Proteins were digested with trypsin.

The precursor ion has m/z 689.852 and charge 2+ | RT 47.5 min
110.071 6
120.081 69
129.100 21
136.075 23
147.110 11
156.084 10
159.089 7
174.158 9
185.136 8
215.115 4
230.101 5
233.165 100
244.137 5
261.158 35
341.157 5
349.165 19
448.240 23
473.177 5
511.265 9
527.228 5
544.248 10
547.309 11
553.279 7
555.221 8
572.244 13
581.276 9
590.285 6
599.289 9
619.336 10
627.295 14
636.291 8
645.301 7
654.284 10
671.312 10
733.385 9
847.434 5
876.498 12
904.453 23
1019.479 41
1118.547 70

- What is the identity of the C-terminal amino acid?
  K (lysine).

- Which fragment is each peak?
  120.08 = imm F, 159.09 = imm W, 233.17 = a2, 261.16 = b2, 448.24 = y4, 473.18 = int(DGNW), 547.31 = y5, 733.39 = y6, 847.43 = y7, 904.45 = y8, 1019.48 = y9, 1118.55 = y10

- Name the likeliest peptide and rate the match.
    FIVDGNWVVSDK: 0.99

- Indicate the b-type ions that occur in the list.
  b2.

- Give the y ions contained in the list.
  y4, y5, y6, y7, y8, y9 and y10.

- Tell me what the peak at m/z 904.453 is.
  Ion: y8. m/z: 904.453. Corresponds to the last 8 residues (GNWVVSDK), charge 1+.

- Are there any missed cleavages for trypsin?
  No missed cleavages.